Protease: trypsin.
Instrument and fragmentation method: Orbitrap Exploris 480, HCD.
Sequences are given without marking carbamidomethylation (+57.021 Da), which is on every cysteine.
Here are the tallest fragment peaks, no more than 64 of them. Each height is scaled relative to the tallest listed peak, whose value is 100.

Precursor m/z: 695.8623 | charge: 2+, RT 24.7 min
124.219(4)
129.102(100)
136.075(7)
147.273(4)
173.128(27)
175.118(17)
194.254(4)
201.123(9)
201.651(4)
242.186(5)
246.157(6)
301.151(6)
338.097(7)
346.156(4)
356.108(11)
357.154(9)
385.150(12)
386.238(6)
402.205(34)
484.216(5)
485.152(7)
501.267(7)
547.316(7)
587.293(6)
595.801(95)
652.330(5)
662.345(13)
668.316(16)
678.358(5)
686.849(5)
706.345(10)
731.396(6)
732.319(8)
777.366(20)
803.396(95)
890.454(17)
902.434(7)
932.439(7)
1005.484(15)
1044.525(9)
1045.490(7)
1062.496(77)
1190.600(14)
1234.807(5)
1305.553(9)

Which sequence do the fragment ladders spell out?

Precursor neutral mass is 1389.710 Da (m/z 695.8623, charge state 2+).

Start at 19.018 (water plus a proton) and follow the y series from the C-terminus:
y1 175.118: +156.100 = R
y2 246.157: +71.039 = A
y ion 547.316: +301.159 = an open gap
y ion 662.345: +115.029 = D
y ion 777.366: +115.021 = D
y ion 890.454: +113.088 = L/I
y ion 1005.484: +115.030 = D
y ion 1062.496: +57.012 = G
y ion 1190.600: +128.104 = K
Difference between MH+ and the last y ion: 200.12 = a gap, perhaps L/I + S, or T + V

b ladder as read from the N-terminus, with a proton (1.007) as the base:
b2 201.123: +200.116 = a gap, perhaps L/I + S, or T + V
b4 386.238: +185.115 = a gap, perhaps G + K
b5 501.267: +115.029 = D
b ion 1044.525: +543.258 = an open gap
End of the b ladder to MH+ - H2O: 328.18 = an open gap

Given the precursor mass, the b ion at 1044.525 and the y ion at 547.316 break bonds that are 200.12 apart: a gap, perhaps L/I + S, or T + V
Given the precursor mass, the b ion at 1044.525 and the y ion at 246.157 break bonds that are 101.04 apart: T

Putting the steps together: [gap 200.116]KGDLDD[gap 200.12]TAR. This is not a full sequence. Each L may be isoleucine.

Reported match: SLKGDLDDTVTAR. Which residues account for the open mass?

200.116: SL, 200.116 by calculation
200.12: TV, 200.116 by calculation
Whole peptide: calculated 1389.710 Da, measured 1389.710.

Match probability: 0.99
Explained peaks: 173.128 a2; 175.118 y1; 201.123 b2; 242.186 internal LK; 246.157 y2; 301.151 internal KGD; 386.238 b4; 501.267 b5; 547.316 y5; 587.293 y11-NH3^2+; 595.801 y11^2+; 662.345 y6; 686.849 parent-H2O^2+; 777.366 y7; 890.454 y8; 1005.484 y9; 1044.525 b10; 1045.490 y10-NH3; 1062.496 y10; 1190.600 y11